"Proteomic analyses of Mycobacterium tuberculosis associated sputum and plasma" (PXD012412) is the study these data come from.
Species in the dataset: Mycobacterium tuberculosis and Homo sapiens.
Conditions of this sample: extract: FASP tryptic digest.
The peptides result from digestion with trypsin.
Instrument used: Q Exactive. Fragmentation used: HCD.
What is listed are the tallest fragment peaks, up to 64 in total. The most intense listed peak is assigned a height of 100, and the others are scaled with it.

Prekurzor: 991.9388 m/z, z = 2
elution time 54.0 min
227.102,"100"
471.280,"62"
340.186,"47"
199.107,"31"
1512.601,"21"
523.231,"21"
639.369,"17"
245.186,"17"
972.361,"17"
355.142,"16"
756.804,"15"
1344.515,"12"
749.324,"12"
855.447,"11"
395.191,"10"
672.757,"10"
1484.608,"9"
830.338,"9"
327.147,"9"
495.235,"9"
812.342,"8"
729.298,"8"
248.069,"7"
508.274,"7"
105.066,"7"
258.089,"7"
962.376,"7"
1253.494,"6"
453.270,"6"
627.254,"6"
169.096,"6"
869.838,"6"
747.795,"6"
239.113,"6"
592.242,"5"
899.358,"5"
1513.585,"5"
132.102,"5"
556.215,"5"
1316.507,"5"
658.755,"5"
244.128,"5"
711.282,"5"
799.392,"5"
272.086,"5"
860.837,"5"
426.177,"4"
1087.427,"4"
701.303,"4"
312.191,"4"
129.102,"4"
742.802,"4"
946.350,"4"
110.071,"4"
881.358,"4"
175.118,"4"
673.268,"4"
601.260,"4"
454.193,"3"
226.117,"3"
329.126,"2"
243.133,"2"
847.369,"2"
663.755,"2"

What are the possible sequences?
{"SC[+57.0215]DKTHTC[+57.0215]PPC[+57.0215]PAPELL": "high, 99%"}

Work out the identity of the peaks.
110.07 (H immonium); 132.10 (y1); 245.19 (y2); 248.07 (b2); 329.13 (internal C[+57.0215]PA); 340.19 (internal PEL); 355.14 (internal C[+57.0215]PP); 395.19 (internal PAPE); 426.18 (internal PC[+57.0215]PA); 453.27 (y4-H2O); 471.28 (y4); 508.27 (internal PAPEL); 523.23 (internal PPC[+57.0215]PA); 592.24 (b5); 639.37 (y6); 663.76 (b11-H2O^2); 672.76 (b11^2); 701.30 (a6); 711.28 (b6-H2O); 729.30 (b6); 747.80 (b13-H2O^2); 756.80 (b13^2); 799.39 (y7); 830.34 (b7); 860.84 (b15-H2O^2); 972.36 (b8-H2O); 1087.43 (b9); 1316.51 (a11); 1344.52 (b11); 1484.61 (a13); 1512.60 (b13)

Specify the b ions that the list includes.
b2, b5, b6, b7, b9, b11 and b13.

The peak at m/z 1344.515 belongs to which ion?
The ion b11 accounts for m/z 1344.515: the first 11 residues (SCDKTHTCPPC), charge 1+.

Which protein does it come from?
Immunoglobulin gamma-1 heavy chain (P0DOX5, Homo sapiens), residues 221 to 237 (shared; other genes: 1).

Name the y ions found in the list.
y1, y2, y4, y6 and y7.